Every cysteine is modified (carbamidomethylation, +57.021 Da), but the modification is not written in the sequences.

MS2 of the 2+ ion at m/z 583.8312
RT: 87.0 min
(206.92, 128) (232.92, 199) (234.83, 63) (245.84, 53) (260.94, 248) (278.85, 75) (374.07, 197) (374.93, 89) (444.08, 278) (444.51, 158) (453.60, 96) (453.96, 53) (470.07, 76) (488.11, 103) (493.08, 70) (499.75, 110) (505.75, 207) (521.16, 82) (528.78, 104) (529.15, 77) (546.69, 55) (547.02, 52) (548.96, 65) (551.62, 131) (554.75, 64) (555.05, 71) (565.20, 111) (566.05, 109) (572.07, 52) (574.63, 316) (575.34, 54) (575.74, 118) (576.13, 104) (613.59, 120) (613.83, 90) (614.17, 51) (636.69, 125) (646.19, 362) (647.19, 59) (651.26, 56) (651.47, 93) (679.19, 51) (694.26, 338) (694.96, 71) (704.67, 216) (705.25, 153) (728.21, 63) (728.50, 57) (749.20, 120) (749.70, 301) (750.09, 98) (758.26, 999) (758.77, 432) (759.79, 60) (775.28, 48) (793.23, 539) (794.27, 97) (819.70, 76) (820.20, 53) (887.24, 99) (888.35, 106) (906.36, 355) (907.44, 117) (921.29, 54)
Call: LFIFGTLEAR
Est. probability: 0.99
Formula: C56H87N13O14; Monoisotopic mass: 1165.6495 Da; Precursor error: -1.5 ppm; Bonds covered: 5 of 9; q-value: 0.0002; Measured neutral mass: 1165.648 Da; Order not shown by the fragments: L1-F2, G5-T6, L7-E8, A9-R10
Peak assignments: 488.11 [y4] | 646.19 [y6] | 793.23 [y7] | 906.36 [y8] | 453.60 [y8^2] | 260.94 [b2] | 374.07 [b3] | 521.16 [b4] | 679.19 [b6] | 921.29 [b8] | 470.07 [y4-H2O] | 572.07 [y5-NH3] | 775.28 [y7-H2O] | 888.35 [y8-H2O] | 493.08 [a4] | 651.26 [a6] | 574.63 [p-H2O^2] | 647.19 [y6 M+1] | 794.27 [y7 M+1] | 907.44 [y8 M+1]

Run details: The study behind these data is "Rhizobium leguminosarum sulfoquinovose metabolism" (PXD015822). This one is from Rhizobium cf. leguminosarum. Recorded for this sample: material: whole cell lysate; treatment: sulfoquinovose. Digestion: trypsin. Acquisition: CID on LTQ Orbitrap Elite. Expect fragment mass errors of up to 0.5 m/z.